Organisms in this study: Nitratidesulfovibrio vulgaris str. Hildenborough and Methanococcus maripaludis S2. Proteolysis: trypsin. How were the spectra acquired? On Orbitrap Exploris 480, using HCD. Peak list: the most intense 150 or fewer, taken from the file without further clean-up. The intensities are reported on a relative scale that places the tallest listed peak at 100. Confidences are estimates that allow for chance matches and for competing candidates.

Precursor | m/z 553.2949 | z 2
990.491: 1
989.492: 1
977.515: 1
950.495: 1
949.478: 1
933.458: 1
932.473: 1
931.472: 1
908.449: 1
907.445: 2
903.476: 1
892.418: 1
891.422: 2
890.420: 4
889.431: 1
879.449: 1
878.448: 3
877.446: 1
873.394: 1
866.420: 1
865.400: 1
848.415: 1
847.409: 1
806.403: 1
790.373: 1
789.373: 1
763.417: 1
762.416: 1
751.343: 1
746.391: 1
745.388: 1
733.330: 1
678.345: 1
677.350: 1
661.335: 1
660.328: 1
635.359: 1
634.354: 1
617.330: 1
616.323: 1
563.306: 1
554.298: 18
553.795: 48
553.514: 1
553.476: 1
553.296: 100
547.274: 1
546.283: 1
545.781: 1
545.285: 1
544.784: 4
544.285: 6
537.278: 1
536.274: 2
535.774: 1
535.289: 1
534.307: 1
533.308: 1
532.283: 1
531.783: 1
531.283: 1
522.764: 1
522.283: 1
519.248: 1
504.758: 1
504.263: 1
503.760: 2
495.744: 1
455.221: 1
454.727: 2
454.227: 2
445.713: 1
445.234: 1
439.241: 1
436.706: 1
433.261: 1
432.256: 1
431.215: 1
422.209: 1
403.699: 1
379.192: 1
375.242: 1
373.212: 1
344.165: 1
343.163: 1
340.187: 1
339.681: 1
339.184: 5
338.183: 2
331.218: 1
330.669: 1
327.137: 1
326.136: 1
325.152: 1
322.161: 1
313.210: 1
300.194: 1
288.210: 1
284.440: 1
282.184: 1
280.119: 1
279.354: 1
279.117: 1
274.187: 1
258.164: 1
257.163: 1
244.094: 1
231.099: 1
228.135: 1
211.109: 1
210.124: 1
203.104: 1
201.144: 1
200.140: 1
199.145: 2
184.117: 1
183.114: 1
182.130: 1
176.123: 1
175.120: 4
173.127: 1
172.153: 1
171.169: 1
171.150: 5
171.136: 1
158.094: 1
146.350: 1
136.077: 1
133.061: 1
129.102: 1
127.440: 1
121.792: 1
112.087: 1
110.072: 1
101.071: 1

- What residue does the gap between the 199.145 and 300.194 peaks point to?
  A difference of 101.049 is observed; it matches threonine (T), residue mass 101.048.

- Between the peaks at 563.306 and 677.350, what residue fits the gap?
  The gap equals 114.044 and corresponds to asparagine (N), which has a residue mass of 114.043.

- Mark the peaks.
  175.120 y1 +R, 331.218 y2 +R, 563.306 y4 +TM, 677.350 y5 +N, 339.184 y5++, 806.403 y6 +E, 403.699 y6++, 907.445 y7 +T, 454.227 y7++, 503.760 y8++ +V, 199.145 b2 +VV, 300.194 b3 +T, 931.472 b8, 158.094 y1-NH3, 313.210 y2-H2O, 445.234 y3-NH3, 660.328 y5-NH3, 330.669 y5-NH3++, 789.373 y6-NH3, 889.431 y7-H2O, 890.420 y7-NH3, 445.713 y7-NH3++, 989.492 y8-NH3, 282.184 b3-H2O, 171.150 a2, 903.476 a8, 544.285 precursor-H2O++, 553.296 precursor++, 203.104 int(TE-CO), 231.099 int(TE), 244.094 int(EN), 112.087 immonium R-NH3, 172.153 a2 isotope, 176.123 y1 isotope, 454.727 y7++ isotope, 504.263 y8++ isotope, 544.784 precursor-H2O++ isotope, 545.285 precursor-H2O++ 2nd isotope, 553.795 precursor++ isotope, 554.298 precursor++ 2nd isotope, 661.335 y5-NH3 isotope, 790.373 y6-NH3 isotope, 891.422 y7-NH3 isotope, 892.418 y7-NH3 2nd isotope, 908.449 y7 isotope, 932.473 b8 isotope, 990.491 y8-NH3 isotope

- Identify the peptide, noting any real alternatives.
  VVTENTMRR (confidence 99%)

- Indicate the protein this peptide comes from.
  L-glutamate gamma-semialdehyde dehydrogenase (putA, Q725V6, Nitratidesulfovibrio vulgaris), residues 985 to 993.